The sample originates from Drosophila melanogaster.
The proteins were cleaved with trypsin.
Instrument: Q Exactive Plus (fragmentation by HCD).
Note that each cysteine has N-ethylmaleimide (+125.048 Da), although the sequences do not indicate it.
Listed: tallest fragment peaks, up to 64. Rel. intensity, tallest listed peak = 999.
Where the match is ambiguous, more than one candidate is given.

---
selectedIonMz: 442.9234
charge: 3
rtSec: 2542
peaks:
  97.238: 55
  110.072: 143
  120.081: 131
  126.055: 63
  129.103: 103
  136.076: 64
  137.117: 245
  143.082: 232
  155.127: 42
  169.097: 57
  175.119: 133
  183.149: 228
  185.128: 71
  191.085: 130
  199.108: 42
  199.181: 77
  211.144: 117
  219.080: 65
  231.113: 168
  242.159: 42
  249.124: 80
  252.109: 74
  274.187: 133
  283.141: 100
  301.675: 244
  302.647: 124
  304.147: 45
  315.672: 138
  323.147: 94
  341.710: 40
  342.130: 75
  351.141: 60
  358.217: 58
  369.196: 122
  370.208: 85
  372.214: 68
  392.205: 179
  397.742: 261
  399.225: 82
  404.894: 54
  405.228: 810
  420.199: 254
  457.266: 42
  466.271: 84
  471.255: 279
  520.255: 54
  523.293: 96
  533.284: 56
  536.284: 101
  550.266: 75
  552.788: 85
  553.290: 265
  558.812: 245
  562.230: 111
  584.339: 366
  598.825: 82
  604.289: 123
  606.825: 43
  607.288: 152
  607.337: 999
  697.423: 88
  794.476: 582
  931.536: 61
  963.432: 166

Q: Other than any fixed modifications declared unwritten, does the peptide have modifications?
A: Yes, this peptide carries a heavy SILAC label on R12.

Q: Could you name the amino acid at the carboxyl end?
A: Arginine [R].

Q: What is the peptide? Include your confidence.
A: LPANHPLLTGQR(+10.01)
How sure: confident, 99%
Other contenders: none found

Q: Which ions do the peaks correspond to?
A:
m/z 110.072: Imm-H
m/z 169.097: int. PA
m/z 183.149: a2
m/z 185.128: y1
m/z 211.144: b2
m/z 252.109: int. NH
m/z 283.141: int. PAN
m/z 315.672: b6²⁺
m/z 323.147: int. ANH
m/z 370.208: y3
m/z 372.214: b7²⁺
m/z 397.742: y7²⁺
m/z 405.228: y11³⁺
m/z 420.199: int. PANH
m/z 457.266: y8-H2O²⁺
m/z 466.271: y8²⁺
m/z 471.255: y4
m/z 523.293: y9²⁺
m/z 533.284: b5
m/z 558.812: y10²⁺
m/z 584.339: y5
m/z 598.825: y11-NH3²⁺
m/z 607.337: y11²⁺
m/z 697.423: y6
m/z 794.476: y7
m/z 931.536: y8